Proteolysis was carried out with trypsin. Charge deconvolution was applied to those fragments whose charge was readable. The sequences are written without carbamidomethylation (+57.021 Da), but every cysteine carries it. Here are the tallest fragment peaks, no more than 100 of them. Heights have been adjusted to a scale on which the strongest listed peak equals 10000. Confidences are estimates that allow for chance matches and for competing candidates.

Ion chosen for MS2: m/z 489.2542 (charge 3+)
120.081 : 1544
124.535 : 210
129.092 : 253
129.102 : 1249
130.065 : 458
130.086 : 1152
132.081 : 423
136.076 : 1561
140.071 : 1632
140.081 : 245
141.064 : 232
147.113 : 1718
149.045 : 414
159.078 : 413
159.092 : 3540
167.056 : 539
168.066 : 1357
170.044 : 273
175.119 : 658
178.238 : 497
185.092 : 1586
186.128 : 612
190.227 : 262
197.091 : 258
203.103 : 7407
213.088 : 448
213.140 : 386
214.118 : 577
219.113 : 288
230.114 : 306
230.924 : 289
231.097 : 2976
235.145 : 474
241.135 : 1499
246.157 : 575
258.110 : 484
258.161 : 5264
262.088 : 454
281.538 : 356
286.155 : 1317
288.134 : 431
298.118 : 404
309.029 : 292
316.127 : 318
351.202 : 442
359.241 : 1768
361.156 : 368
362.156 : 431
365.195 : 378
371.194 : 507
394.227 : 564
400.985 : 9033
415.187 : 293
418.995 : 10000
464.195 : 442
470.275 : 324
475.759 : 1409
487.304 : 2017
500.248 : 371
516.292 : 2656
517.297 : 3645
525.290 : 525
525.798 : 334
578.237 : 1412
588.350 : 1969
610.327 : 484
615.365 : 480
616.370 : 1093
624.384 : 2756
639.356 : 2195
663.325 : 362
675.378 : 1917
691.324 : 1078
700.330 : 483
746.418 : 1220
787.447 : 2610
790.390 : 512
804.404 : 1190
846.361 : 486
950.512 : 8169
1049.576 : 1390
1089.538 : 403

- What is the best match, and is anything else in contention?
  TEWVYYHNIIK - 99%

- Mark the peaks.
  129.10,y1-18
130.09,y1-17
136.08,Imm-Y
147.11,y1
159.09,Imm-W
203.10,a2
213.09,b2-18
231.10,b2
365.20,internal HNI
394.23,y6^2+
464.20,internal YYH
475.76,y7^2+
525.29,y8^2+
578.24,internal YYHN
624.38,y5
787.45,y6
950.51,y7
1049.58,y8

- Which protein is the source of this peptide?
  Transmembrane protein 62-like (LOC113506920, A0A7E5WZC4, Trichoplusia ni), residues 124 to 134.